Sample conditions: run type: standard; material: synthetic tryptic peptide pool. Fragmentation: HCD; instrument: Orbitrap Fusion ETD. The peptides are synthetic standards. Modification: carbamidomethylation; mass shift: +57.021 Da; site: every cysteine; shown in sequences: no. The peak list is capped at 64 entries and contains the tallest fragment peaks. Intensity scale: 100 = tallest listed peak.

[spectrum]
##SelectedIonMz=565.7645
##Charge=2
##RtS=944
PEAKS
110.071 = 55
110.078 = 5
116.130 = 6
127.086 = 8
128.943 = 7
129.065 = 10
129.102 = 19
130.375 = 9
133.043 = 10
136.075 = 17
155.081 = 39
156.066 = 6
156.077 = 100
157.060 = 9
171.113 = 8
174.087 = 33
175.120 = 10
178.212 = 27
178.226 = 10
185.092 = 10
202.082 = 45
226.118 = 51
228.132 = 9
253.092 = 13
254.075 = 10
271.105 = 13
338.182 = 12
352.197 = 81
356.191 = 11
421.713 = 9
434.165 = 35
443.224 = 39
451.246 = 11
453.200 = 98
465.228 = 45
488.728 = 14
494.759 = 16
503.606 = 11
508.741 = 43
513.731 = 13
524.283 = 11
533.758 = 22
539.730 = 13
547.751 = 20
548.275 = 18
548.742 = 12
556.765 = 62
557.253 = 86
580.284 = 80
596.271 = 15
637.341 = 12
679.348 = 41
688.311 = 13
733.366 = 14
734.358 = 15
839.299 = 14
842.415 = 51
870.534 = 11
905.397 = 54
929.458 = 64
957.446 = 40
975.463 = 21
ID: NSSYVHSSLH
Confidence: 0.99
Mods: none
Molecular formula: C48H71N15O17
Theoretical neutral mass: 1129.5152 Da
Mass error: -0.7 ppm
Matched intensity: 55%
Peak annotations:
| m/z | ion |
|---|---|
| 110.071 | imm. H |
| 136.075 | imm. Y |
| 156.077 | y1 |
| 174.087 | a2 |
| 202.082 | b2 |
| 271.105 | b3-H2O |
| 338.182 | y3-H2O |
| 356.191 | y3 |
| 421.713 | y7(2+) |
| 434.165 | b4-H2O |
| 443.224 | y4 |
| 465.228 | y8(2+) |
| 508.741 | y9(2+) |
| 556.765 | prec-H2O(2+) |
| 557.253 | prec-NH3(2+) |
| 580.284 | y5 |
| 679.348 | y6 |
| 688.311 | b6 |
| 842.415 | y7 |
| 929.458 | y8 |
| 957.446 | b9-H2O |
| 975.463 | b9 |